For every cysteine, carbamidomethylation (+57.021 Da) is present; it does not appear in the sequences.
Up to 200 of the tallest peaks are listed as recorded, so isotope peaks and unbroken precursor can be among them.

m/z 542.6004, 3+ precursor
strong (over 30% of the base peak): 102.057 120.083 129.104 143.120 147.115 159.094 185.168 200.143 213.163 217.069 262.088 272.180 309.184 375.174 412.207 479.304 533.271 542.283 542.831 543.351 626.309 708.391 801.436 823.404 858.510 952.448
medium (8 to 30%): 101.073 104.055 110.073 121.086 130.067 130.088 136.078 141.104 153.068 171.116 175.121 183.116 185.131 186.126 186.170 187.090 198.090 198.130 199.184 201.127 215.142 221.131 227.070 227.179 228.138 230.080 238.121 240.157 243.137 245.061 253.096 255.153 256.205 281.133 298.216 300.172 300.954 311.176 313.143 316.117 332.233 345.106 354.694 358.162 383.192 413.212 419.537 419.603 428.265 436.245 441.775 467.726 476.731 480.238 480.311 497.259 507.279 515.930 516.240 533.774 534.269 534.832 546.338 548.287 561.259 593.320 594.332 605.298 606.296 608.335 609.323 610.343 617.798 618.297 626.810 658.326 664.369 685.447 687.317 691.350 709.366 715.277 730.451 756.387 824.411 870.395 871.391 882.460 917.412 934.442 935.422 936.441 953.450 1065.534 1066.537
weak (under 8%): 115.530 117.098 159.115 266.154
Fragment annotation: 147.115: y1, 332.233: y3, 479.304: y4, 240.157: y4(2+), 594.332: y5, 354.694: y6(2+), 823.404: y7, 412.207: y7(2+), 952.448: y8, 476.731: y8(2+), 1065.534: y9, 533.271: y9(2+), 626.309: y10(2+), 262.088: b2, 375.174: b3, 561.259: b4, 129.104: y1-H2O, 130.088: y1-NH3, 691.350: y6-NH3, 934.442: y8-H2O, 935.422: y8-NH3, 467.726: y8-H2O(2+), 617.798: y10-NH3(2+), 198.090: b2-CH4SO, 245.061: b2-NH3, 311.176: b3-CH4SO, 497.259: b4-CH4SO, 610.343: b5-CH4SO, 345.106: internal-DND, 102.057: imm(E), 104.055: imm(M), 120.083: imm(F), 159.094: imm(W), 121.086: imm(F) isotope, 480.311: y4 isotope, 533.774: y9(2+) isotope, 618.297: y10-NH3(2+) isotope, 626.810: y10(2+) isotope, 824.411: y7 isotope, 953.450: y8 isotope, 1066.537: y9 isotope
Top hit: M(+15.99)NLWLEDNDFGKK
How sure: 99%
PTMs: oxidation on M1 | Chemical formula: C72H108N18O23S | Explained intensity: 46% | Backbone bonds with an ion: 10 of 12 | Organism: Carnobacterium divergens | Order not shown by the fragments: M1-N2, G11-K12

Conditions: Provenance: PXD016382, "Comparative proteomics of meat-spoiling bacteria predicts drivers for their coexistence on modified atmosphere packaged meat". Sample conditions: material: bacterial cells; medium: meat simulation medium; time: exponential growth phase. For digestion, trypsin was used. Fragment spectra were generated by HCD and measured on Q Exactive HF-X.